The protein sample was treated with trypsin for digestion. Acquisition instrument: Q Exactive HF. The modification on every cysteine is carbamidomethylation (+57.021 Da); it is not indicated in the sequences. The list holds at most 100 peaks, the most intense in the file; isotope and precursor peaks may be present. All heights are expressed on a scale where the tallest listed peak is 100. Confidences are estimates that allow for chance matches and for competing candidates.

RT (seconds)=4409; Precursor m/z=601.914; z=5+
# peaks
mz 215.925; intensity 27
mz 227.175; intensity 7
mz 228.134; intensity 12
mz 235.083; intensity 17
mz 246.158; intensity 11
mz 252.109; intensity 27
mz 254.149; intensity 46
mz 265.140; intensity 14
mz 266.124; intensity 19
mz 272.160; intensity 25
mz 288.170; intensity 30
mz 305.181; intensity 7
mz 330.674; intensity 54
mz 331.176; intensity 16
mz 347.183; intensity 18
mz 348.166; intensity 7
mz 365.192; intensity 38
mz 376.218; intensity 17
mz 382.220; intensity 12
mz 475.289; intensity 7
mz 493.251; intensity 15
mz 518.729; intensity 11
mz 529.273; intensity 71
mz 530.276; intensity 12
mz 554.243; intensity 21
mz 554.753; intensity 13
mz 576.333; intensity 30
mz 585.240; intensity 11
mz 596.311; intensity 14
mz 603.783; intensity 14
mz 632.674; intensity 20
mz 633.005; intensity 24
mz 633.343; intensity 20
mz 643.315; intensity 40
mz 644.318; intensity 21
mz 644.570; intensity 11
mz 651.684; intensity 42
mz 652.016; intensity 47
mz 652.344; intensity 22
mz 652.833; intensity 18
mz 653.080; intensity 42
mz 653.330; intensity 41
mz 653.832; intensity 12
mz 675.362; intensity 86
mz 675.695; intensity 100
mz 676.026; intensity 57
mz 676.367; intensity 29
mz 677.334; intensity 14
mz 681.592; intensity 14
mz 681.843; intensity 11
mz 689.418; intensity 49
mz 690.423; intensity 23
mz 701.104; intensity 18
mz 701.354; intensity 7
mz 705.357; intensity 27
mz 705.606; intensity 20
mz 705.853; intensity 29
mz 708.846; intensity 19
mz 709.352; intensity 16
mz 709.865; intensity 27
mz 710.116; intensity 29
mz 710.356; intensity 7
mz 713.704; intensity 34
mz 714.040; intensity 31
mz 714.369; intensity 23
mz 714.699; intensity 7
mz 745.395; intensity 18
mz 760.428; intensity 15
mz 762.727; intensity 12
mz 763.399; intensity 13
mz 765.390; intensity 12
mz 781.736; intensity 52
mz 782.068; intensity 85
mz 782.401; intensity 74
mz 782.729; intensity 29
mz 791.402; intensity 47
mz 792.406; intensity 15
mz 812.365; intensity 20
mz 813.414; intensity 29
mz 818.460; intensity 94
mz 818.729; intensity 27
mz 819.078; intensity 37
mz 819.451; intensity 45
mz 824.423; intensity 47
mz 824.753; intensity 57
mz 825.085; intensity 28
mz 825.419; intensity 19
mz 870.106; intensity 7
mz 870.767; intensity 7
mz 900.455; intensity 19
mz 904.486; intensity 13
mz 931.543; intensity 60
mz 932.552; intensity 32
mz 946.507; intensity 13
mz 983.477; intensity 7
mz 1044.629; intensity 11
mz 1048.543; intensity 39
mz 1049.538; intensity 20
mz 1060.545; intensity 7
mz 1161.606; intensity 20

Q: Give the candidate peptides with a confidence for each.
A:
* AVLNHQGFDAGPLRLPLVACTDEEARR: 0.99

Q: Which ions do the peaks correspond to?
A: 330.674 (y5(2+)), 331.176 (y5(2+) isotope), 365.192 (LNH internal), 493.251 (LNHQ internal), 518.729 (y8(2+)), 554.243 (y9(2+)), 603.783 (y10(2+)), 632.674 (y16(3+)), 633.005 (y16(3+) isotope), 633.343 (y16(3+) 2nd isotope), 643.315 (y5-17), 644.318 (y5-17 isotope), 651.684 (y17(3+)), 652.016 (y17(3+) isotope), 652.344 (y17(3+) 2nd isotope), 675.362 (y18(3+)), 675.695 (y18(3+) isotope), 676.026 (y18(3+) 2nd isotope), 676.367 (y18(3+) 3rd isotope), 708.846 (y12(2+)), 709.352 (y12(2+) isotope), 713.704 (y19(3+)), 714.040 (y19(3+) isotope), 714.369 (y19(3+) 2nd isotope), 714.699 (y19(3+) 3rd isotope), 762.727 (y20(3+)), 765.390 (y13(2+)), 781.736 (y21(3+)), 782.068 (y21(3+) isotope), 782.401 (y21(3+) 2nd isotope), 782.729 (y21(3+) 3rd isotope), 824.423 (y22(3+)), 824.753 (y22(3+) isotope), 825.085 (y22(3+) 2nd isotope), 825.419 (y22(3+) 3rd isotope), 870.106 (y23(3+))
Probable second peptide in the scan: TRFGTLDLSGLNPGEAR (3+), giving 246.158 (y2), 529.273 (y5), 791.402 (b7), 900.455 (y9), 904.486 (b8), 1048.543 (b10)